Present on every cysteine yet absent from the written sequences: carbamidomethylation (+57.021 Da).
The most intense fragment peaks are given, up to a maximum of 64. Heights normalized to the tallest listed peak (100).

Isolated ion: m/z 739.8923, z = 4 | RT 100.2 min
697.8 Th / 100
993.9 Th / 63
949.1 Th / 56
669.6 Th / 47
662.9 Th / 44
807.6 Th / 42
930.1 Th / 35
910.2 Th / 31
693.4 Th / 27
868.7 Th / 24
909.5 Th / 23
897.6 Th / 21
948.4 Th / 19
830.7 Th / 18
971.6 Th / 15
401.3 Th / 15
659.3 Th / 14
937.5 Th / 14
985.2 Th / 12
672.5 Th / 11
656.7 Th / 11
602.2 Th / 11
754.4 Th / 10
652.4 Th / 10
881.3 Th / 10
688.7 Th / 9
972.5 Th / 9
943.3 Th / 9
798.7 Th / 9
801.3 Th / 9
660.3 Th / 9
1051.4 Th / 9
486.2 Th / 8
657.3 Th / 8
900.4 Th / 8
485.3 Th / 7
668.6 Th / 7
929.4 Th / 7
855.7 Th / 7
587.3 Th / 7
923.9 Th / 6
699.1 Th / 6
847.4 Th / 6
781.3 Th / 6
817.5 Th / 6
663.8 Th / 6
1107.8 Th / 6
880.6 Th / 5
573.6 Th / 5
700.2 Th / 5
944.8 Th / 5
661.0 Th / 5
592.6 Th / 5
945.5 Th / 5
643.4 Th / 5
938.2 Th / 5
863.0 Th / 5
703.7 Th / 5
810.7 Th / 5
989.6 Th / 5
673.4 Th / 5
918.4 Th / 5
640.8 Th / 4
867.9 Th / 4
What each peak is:
b9²⁺ 486.2
y5 602.2
y12²⁺ 640.8
y6 659.3
y19³⁺ 662.9
y13²⁺ 669.6
b13²⁺ 672.5
y15²⁺ 807.6
b15²⁺ 810.7
y8 817.5
y23³⁺ or b16-NH3²⁺ 830.7
y16²⁺ 881.3
y17²⁺ 909.5
y9 918.4
b27³⁺ 937.5
b9 971.6
b9 isotope 972.5
y10 989.6
y19²⁺ 993.9
y21²⁺ 1107.8
Putative peptide: IGPSLFKLDPAGFYIGYKATSAGPKQTE (prob. 0.99)
Chemical formula: C138H210N32O40; Precursor error: +0.6 ppm; Intensity explained: 39%; Protein match: Probable proteasome subunit alpha type-1 (SPBC646.16, O94517); Position in protein: 145-172; Order not shown by the fragments: I1-K7, L8-D9, P10-A11, Y14-I15, Y17-K18, S21-A22, P24-T27

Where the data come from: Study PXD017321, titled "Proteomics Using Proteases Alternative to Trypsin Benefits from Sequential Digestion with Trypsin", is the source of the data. The sample under study is from Schizosaccharomyces pombe OY26. The peptide ions were fragmented by CID; the mass spectrometer was LTQ Orbitrap Elite. Low-resolution MS/MS; allow 0.5 m/z on fragment masses.